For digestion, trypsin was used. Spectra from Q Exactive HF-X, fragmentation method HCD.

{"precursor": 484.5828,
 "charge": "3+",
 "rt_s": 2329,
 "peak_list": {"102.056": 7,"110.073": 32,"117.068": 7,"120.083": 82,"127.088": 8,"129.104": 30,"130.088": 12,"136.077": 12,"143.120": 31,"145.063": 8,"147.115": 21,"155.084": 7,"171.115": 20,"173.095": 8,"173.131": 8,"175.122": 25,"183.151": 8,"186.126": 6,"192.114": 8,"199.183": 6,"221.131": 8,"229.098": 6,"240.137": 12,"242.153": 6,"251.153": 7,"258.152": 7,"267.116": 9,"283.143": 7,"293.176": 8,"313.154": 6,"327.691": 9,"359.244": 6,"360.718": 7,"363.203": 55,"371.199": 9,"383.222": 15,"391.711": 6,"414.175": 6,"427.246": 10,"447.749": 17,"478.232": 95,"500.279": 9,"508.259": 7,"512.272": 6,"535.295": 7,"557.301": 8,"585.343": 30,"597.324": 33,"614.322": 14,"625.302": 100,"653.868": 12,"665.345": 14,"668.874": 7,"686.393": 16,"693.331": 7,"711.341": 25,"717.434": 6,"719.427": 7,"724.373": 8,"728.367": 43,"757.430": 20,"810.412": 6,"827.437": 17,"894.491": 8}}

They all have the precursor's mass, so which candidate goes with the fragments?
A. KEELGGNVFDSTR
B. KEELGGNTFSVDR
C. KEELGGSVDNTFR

A
b and y ions matched: 11 for A, 6 for B and 4 for C.

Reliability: almost certain
Annotation: 175.122 (y1+ +R) | 363.203 (y3+ +ST) | 478.232 (y4+ +D) | 625.302 (y5+ +F) | 313.154 (y5++) | 724.373 (y6+ +V) | 258.152 (b2+ +KE) | 500.279 (b4+ +EL) | 557.301 (b5+ +G) | 614.322 (b6+ +G) | 728.367 (b7+ +N) | 827.437 (b8+ +V) | 240.137 (b2-H2O+) | 711.341 (b7-NH3+) | 810.412 (b8-NH3+) | 143.120 (internal LG-CO) | 171.115 (internal LG) | 229.098 (internal GGN) | 102.056 (immonium E) | 120.083 (immonium F)
Likely interfering peptide: GSLGIEHATPEAIR [z=3] - 145.063 (b2+) | 359.244 (y3+) | 585.343 (y5+) | 686.393 (y6+) | 757.430 (y7+) | 894.491 (y8+)